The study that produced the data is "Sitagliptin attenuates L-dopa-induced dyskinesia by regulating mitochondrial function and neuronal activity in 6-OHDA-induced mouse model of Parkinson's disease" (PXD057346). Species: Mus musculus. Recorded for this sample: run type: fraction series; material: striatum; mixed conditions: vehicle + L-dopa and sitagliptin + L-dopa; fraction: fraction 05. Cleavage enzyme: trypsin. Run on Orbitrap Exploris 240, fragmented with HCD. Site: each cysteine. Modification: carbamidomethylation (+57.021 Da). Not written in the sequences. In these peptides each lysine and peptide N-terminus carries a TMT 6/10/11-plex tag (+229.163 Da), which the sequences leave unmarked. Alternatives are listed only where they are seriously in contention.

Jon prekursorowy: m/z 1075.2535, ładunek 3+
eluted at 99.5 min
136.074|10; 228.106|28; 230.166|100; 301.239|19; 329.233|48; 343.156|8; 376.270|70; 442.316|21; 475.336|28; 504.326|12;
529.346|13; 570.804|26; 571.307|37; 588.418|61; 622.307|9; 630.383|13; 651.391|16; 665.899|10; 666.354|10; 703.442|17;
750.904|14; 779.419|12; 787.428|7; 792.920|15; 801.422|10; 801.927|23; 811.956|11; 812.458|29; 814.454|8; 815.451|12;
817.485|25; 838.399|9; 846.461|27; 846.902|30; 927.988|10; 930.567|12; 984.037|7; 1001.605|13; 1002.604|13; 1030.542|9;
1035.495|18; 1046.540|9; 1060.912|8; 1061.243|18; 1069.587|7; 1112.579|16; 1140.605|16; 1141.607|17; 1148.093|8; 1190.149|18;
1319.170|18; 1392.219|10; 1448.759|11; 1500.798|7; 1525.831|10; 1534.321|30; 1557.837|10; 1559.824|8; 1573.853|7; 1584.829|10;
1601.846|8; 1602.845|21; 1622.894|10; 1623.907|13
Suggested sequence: VISTTDAERQAVTPPGLQEAINDLVK
ID confidence: 0.99
Mods: only the fixed ones; Molecular formula: C135[13C]8H241N35[15N]2O46; Explained intensity: 52%; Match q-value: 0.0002; Stretches of unproven order: T4-D6, A7-E8, R9-V12, P14-E19
Peak identities:
m/z 376.27: y1
m/z 475.34: y2
m/z 588.42: y3
m/z 703.44: y4
m/z 817.49: y5
m/z 930.57: y6
m/z 1001.61: y7
m/z 1622.89: y13
m/z 811.96: y13++
m/z 329.23: b1
m/z 442.32: b2
m/z 529.35: b3
m/z 846.46: b6
m/z 1046.54: b8
m/z 1500.80: b12
m/z 750.90: b12++
m/z 1601.85: b13
m/z 801.42: b13++
m/z 1584.83: b13-NH3
m/z 792.92: b13-NH3++
m/z 301.24: a1
m/z 1573.85: a13
m/z 1069.59: p-NH3+++
m/z 343.16: internal IND
m/z 622.31: internal PPGLQE
m/z 230.17: intact tag
m/z 1002.60: y7 iso1
m/z 1623.91: y13 iso1